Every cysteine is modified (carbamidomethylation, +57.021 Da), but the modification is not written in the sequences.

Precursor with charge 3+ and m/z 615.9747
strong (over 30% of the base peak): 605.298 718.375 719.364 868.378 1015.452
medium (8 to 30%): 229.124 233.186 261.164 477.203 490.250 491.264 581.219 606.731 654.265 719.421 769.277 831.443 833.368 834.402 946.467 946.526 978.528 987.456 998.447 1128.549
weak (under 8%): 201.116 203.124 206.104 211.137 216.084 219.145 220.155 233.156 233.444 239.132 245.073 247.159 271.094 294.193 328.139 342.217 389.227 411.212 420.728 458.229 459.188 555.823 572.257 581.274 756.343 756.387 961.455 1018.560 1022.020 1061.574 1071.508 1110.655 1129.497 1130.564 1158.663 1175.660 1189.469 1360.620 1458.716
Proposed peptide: SSLNHDDVFILDTQNK
Confidence: high, 99%
Matched intensity: 56%
Bonds covered: 8 of 15
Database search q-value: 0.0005
Protein: Villin headpiece (COLO4_28293, A0A1R3HLW9)
Location: 168-183
Protein's organism: Corchorus olitorius
Measured neutral mass: 1844.902 Da
Residues whose order the peaks leave open: S1-D6, D7-V8, N15-K16
Fragment matches: y2 +NK = 261.164, y3 +Q = 389.227, y4 +T = 490.250, y5 +D = 605.298, y6 +L = 718.375, y7 +I = 831.443, y8 +F = 978.528, b6 = 654.265, b8 +DV = 868.378, b9 +F = 1015.452, b10 +I = 1128.549, b9-NH3 = 998.447, a9 = 987.456, LDTQ internal = 458.229, DTQN internal = 459.188, DDVF internal = 477.203

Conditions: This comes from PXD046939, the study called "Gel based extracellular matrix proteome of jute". Source species: Corchorus olitorius. Seedling ECM isolated by grinding, washing, CaCl2 extraction, filtration, concentration and dialysis; 1-D SDS-PAGE, Coomassie staining, in-gel trypsin digestion of bands; Eksigent nanoLC C18 on TripleTOF 6600, positive IDA mode. The sample: strain: O-4; material: seedling. The proteins had been digested by trypsin. Instrument: TripleTOF 6600.